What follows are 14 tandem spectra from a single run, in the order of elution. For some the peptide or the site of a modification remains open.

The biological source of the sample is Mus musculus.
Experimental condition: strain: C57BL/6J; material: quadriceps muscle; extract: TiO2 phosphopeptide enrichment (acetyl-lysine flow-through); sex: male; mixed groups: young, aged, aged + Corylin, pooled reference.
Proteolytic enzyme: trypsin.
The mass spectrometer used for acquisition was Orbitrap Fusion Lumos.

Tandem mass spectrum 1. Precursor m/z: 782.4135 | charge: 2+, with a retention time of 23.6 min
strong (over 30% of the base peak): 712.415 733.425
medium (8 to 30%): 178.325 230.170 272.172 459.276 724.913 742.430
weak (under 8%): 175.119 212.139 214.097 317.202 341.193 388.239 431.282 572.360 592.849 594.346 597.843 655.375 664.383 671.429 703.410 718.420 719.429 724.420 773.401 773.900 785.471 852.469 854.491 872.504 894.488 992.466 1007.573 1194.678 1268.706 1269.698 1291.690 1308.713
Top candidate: (+229.16)-SAAIVNSPRS(+79.97)PR, probability 99%
Calculated mass: 1562.8133 Da
Fragment assignments:
175.119: y1
272.172: y2
992.466: y8
317.202: b1
388.239: b2
459.276: b3
572.360: b4
671.429: b5
785.471: b6
872.504: b7
341.193: y3-H3PO4
594.346: y5-H3PO4
894.488: y8-H3PO4
1007.573: y9-H3PO4
854.491: b7-H2O
1194.678: b10-H3PO4
597.843: b10-H3PO4++
431.282: a3
733.425: p-H3PO4++
773.401: p-H2O++
773.900: p-NH3++
230.170: whole tag

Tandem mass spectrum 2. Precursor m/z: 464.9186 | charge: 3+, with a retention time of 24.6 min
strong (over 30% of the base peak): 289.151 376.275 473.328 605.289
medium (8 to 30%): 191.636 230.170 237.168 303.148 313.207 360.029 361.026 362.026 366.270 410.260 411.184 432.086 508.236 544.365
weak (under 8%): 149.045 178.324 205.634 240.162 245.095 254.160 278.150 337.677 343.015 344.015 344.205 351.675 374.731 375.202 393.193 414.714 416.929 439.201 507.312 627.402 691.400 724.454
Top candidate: (+229.16)-T(+79.97)PPPM(+15.99)APK(+229.16), probability 99%
Calculated mass: 1391.7290 Da
Fragment assignments:
376.275: y1
473.328: y2
237.168: y2++
544.365: y3
691.400: y4
411.184: b1
508.236: b2
605.289: b3
627.402: y4-CH4SO
724.454: y5-CH4SO
410.260: b2-H3PO4
507.312: b3-H3PO4
245.095: int. PM(+15.99)
439.201: int. PPPM(+15.99)
230.170: whole tag

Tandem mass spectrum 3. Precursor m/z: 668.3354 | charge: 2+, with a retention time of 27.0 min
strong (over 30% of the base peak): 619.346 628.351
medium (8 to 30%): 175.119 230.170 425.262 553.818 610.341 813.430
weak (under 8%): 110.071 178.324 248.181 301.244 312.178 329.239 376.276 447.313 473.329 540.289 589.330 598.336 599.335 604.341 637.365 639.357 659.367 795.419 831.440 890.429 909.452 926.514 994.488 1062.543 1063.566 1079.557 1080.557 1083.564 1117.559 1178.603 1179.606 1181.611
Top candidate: (+229.16)-VGGSS(+79.97)VDLHR, probability 55%; (+229.16)-VGGS(+79.97)SVDLHR, probability 45%
Fragment assignments (best match):
175.119: y1
312.178: y2
425.262: y3
540.289: y4
639.357: y5
329.239: b1
795.419: y7-H3PO4
909.452: y9-H3PO4
599.335: b5-H3PO4
813.430: b7-H3PO4
926.514: b8-H3PO4
1063.566: b9-H3PO4
301.244: a1
619.346: p-H3PO4++
110.071: imm H
230.170: whole tag

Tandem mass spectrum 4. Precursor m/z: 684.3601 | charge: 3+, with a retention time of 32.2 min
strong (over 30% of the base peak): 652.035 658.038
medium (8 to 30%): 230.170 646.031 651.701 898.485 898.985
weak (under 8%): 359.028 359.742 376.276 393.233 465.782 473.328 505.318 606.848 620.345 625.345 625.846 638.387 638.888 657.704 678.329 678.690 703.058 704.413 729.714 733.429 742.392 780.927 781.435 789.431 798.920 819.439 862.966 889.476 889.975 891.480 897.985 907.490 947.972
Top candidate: (+229.16)-YSES(+79.97)VK(+229.16)DAQEK(+229.16), probability 55%; (+229.16)-YS(+79.97)ESVK(+229.16)DAQEK(+229.16), probability 40%
Fragment assignments (best match):
376.276: y1
505.318: y2
704.413: y4
819.439: y5
638.387: y7++
393.233: b1
678.329: b4-H3PO4
625.345: b7-H3PO4++
651.701: p-H3PO4+++
678.690: p-NH3+++
230.170: whole tag
625.846: b7-H3PO4++ iso1
638.888: y7++ iso1

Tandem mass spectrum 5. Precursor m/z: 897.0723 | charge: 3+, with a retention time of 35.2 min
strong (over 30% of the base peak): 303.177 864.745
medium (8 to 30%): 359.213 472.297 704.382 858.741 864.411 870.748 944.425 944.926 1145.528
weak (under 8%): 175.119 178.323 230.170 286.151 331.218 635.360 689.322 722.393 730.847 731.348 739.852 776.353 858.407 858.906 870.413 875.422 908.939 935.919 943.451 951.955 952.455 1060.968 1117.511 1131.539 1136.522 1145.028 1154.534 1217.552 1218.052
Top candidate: (+229.16)-ELYS(+79.97)PSGERDDAGQVSPSSDQR, probability 85%; (+229.16)-ELYSPS(+79.97)GERDDAGQVSPSSDQR, probability 15%
Calculated mass: 2688.1867 Da
Fragment assignments (best match):
175.119: y1
303.177: y2
689.322: y6
776.353: y7
875.422: y8
1131.539: y11
944.425: y18++
359.213: b1
472.297: b2
635.360: b3
286.151: y2-NH3
935.919: y18-NH3++
704.382: b4-H3PO4
730.847: b11-H3PO4++
858.906: b14-H3PO4++
951.955: b16-H3PO4++
1145.028: b20-H3PO4++
331.218: a1
864.411: p-H3PO4+++
230.170: whole tag
731.348: b11-H3PO4++ iso1
944.926: y18++ iso1
952.455: b16-H3PO4++ iso1

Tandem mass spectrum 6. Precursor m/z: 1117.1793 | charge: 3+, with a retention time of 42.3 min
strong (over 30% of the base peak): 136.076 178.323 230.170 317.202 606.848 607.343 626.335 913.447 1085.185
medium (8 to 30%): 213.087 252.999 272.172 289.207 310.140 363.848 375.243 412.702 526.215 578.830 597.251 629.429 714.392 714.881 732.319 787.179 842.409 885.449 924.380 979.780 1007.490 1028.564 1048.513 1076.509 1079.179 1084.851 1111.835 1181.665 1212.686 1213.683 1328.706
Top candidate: (+229.16)-SPPDSEAYY(+79.97)GETDSDVDGPATQEK(+229.16)PR, probability 40%; (+229.16)-SPPDSEAYYGETDS(+79.97)DVDGPATQEK(+229.16)PR, probability 35%; (+229.16)-SPPDSEAYYGET(+79.97)DSDVDGPATQEK(+229.16)PR, probability 15%
Fragment assignments (best match):
272.172: y2
629.429: y3
1212.686: y9
606.848: y9++
317.202: b1
626.335: b4
842.409: b6
913.447: b7
1076.509: b8
1007.490: y17-NH3++
289.207: a1
885.449: a7
1048.513: a8
310.140: int. PPD
526.215: int. PPDSE
597.251: int. PPDSEA
136.076: imm Y
230.170: whole tag

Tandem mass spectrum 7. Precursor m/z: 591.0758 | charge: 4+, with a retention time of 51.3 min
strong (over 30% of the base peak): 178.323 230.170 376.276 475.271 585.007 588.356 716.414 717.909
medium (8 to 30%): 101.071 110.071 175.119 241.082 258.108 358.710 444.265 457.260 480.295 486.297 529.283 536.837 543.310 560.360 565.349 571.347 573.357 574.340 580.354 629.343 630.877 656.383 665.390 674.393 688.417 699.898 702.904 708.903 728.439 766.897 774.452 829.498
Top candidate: (+229.16)-TGSLQLSSTSIGTSS(+79.97)LK(+229.16)R, probability 35%; (+229.16)-TGSLQLSSTSIGTS(+79.97)SLK(+229.16)R, probability 35%; (+229.16)-TGSLQLSSTSIGT(+79.97)SSLK(+229.16)R, probability 25%
Fragment assignments (best match):
175.119: y1
529.283: y7++
629.343: y9++
766.897: y12++
475.271: b3
588.356: b4
716.414: b5
829.498: b6
480.295: y7-H3PO4++
536.837: y8-H3PO4++
580.354: y9-H3PO4++
630.877: y10-H3PO4++
674.393: y11-H3PO4++
717.909: y12-H3PO4++
774.452: y13-H3PO4++
457.260: b3-H2O
560.360: a4
688.417: a5
101.071: imm Q
230.170: whole tag

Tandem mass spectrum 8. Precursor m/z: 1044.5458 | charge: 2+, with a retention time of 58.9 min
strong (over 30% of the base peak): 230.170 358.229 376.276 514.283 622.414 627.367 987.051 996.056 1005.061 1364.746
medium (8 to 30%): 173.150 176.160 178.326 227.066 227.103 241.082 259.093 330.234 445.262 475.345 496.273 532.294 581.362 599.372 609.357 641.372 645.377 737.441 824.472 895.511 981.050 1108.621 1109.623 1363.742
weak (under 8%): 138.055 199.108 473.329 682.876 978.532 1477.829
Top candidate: (+229.16)-QSSLPGT(+79.97)GGVASDFVK(+229.16), probability 50%; (+229.16)-QSS(+79.97)LPGTGGVASDFVK(+229.16), probability 50%
Fragment assignments (best match):
376.276: y1
475.345: y2
622.414: y3
737.441: y4
824.472: y5
895.511: y6
1108.621: y9
358.229: b1
445.262: b2
532.294: b3
645.377: b4
514.283: b3-H2O
627.367: b4-H2O
330.234: a1
230.170: whole tag

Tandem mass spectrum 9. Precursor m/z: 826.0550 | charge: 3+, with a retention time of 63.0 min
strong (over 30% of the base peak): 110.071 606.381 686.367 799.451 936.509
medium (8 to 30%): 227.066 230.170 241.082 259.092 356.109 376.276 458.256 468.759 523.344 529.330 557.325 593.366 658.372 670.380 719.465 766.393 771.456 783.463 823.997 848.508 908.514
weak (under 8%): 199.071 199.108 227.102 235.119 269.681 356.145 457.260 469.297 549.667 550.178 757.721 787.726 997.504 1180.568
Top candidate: (+229.16)-NNVEIHPTS(+79.97)NC(+45.99)EIM(+15.99)FK(+229.16), probability 65%; (+229.16)-NNVEIHPT(+79.97)SNC(+45.99)EIM(+15.99)FK(+229.16), probability 35%
Fragment assignments (best match):
376.276: y1
523.344: y2
670.380: y3
783.463: y4
458.256: b2
557.325: b3
686.367: b4
799.451: b5
936.509: b6
468.759: b6++
606.381: y3-CH4SO
719.465: y4-CH4SO
848.508: y5-CH4SO
997.504: y6-CH4SO
529.330: a3
658.372: a4
771.456: a5
908.514: a6
199.108: int. PT
235.119: int. HP
110.071: imm H
230.170: whole tag

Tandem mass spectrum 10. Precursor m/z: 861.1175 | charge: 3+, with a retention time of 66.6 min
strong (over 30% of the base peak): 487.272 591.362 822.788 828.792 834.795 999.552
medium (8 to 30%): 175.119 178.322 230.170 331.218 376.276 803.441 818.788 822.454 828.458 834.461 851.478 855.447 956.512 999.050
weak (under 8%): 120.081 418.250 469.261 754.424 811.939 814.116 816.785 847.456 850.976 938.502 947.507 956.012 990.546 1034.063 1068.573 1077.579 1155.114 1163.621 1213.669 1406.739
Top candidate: (+229.16)-TSS(+79.97)PAQGVGASVSALRPDLGFVR, probability 90%
Calculated mass: 2580.3264 Da
Fragment assignments:
175.119: y1
591.362: y5
803.441: y7
850.976: y17++
999.050: y20++
331.218: b1
418.250: b2
1213.669: y11-NH3
990.546: y20-NH3++
487.272: b3-H3PO4
828.458: p-H3PO4+++
855.447: p-NH3+++
120.081: imm F
230.170: whole tag
851.478: y17++ iso1
999.552: y20++ iso1

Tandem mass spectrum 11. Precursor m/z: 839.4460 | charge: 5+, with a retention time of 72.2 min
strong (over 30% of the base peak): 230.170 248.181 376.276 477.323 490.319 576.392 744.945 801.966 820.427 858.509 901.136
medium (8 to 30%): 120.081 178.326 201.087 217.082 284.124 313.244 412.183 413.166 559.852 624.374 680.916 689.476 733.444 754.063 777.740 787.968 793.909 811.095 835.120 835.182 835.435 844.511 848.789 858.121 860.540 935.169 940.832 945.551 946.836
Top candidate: (+229.16)-VFLK(+229.16)GDELQNIPGEQVTEEQFTDEQGNIVTK(+229.16), probability 90%
Calculated mass: 4192.2148 Da
Fragment assignments:
376.276: y1
477.323: y2
576.392: y3
689.476: y4
860.540: y6
559.852: b6++
624.374: b7++
680.916: b8++
744.945: b9++
801.966: b10++
858.509: b11++
217.082: int. TD
284.124: int. PGE
412.183: int. PGEQ
120.081: imm F
230.170: whole tag

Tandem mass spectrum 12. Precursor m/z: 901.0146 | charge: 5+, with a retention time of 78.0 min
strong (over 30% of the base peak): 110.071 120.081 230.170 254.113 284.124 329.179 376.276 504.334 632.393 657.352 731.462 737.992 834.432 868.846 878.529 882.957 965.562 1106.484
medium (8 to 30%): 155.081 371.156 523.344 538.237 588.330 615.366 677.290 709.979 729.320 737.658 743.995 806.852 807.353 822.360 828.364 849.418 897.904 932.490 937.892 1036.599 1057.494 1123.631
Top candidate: (+229.16)-SRDS(+79.97)PTGSSGSFHLC(+45.99)PGVTPSSIVPGESC(+45.99)FSASFVQQK(+229.16), probability 85%
Calculated mass: 4500.0665 Da
Fragment assignments:
376.276: y1
504.334: y2
632.393: y3
731.462: y4
878.529: y5
965.562: y6
1036.599: y7
1123.631: y8
588.330: b3
806.852: b13++
538.237: b13+++
937.892: b15++
709.979: b18+++
615.366: y3-NH3
657.352: b4-H3PO4
329.179: b4-H3PO4++
729.320: b12-H2O++
1106.484: b19-NH3++
155.081: int. PG
284.124: int. PGE
371.156: int. PGES
110.071: imm H
120.081: imm F
230.170: whole tag
807.353: b13++ iso1

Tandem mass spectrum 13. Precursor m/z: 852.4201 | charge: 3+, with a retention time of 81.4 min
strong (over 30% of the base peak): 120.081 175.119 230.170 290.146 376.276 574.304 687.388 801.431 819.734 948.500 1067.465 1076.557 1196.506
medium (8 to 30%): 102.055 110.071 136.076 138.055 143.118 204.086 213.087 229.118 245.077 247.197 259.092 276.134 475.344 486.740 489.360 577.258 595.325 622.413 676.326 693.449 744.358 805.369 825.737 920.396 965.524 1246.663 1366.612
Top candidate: (+229.16)-NTEINFQLGIEFDEVTADDR, probability 99%
Calculated mass: 2554.2390 Da
Fragment assignments:
175.119: y1
290.146: y2
577.258: y5
676.326: y6
805.369: y7
920.396: y8
1067.465: y9
1196.506: y10
1366.612: y12
574.304: b3
687.388: b4
801.431: b5
948.500: b6
1076.557: b7
1246.663: b9
229.118: int. EV
245.077: int. DE
276.134: int. FQ
102.055: imm E
120.081: imm F
230.170: whole tag

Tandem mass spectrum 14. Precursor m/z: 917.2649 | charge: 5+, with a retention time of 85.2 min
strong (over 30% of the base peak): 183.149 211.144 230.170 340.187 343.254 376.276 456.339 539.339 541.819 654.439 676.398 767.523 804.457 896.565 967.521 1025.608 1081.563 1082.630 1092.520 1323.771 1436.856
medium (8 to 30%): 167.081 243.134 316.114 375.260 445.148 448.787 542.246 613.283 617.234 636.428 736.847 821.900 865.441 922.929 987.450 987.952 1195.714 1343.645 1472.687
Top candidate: (+229.16)-IIPTLEEGLQLPS(+79.97)PTATSQLPLESDAVEC(+45.99)LNYQHYK(+229.16), probability 65%; (+229.16)-IIPTLEEGLQLPSPTATS(+79.97)QLPLESDAVEC(+45.99)LNYQHYK(+229.16), probability 15%; (+229.16)-IIPTLEEGLQLPSPT(+79.97)ATSQLPLESDAVEC(+45.99)LNYQHYK(+229.16), probability 10%; (+229.16)-IIPTLEEGLQLPSPTAT(+79.97)SQLPLESDAVEC(+45.99)LNYQHYK(+229.16), probability 10%
Fragment assignments (best match):
376.276: y1
539.339: y2
676.398: y3
804.457: y4
967.521: y5
1081.563: y6
1343.645: y8
1472.687: y9
736.847: y9++
821.900: y11++
922.929: y13++
987.450: y14++
1092.520: y16++
343.254: b1
456.339: b2
654.439: b4
767.523: b5
896.565: b6
1025.608: b7
1082.630: b8
1195.714: b9
1323.771: b10
1436.856: b11
636.428: b4-H2O
183.149: int. IP-CO
211.144: int. IP
243.134: int. LE
316.114: int. EEG
340.187: int. PLE
542.246: int. PLESD
613.283: int. PLESDA
230.170: whole tag
987.952: y14++ iso1